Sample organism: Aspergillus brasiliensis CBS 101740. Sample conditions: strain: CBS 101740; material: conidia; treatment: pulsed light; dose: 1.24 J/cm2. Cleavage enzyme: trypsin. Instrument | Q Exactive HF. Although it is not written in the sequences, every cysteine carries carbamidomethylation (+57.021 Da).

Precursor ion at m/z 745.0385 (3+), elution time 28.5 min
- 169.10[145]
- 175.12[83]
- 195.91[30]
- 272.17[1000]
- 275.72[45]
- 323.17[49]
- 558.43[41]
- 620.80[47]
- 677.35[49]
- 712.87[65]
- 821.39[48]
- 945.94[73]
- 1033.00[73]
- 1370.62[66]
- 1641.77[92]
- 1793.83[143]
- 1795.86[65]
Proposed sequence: APPGPATPQQTHQLAYTSDPR (0.90)
Mods: none
Calculated monoisotopic mass: 2232.0923 Da
Bond coverage: 6 of 20
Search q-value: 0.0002
Protein: Transcriptional repressor Tup1 N-terminal domain-containing protein (ASPBRDRAFT_77492, A0A1L9UC97)
Position in protein: 198-218
Taxon: Aspergillus brasiliensis
Precursor neutral mass: 2232.094 Da
Annotation:
272.17,y2
169.10,b2
1641.77,y14
175.12,y1
1033.00,y19++
712.87,b14++
1795.86,y16-H2O
323.17,b4
821.39,y14++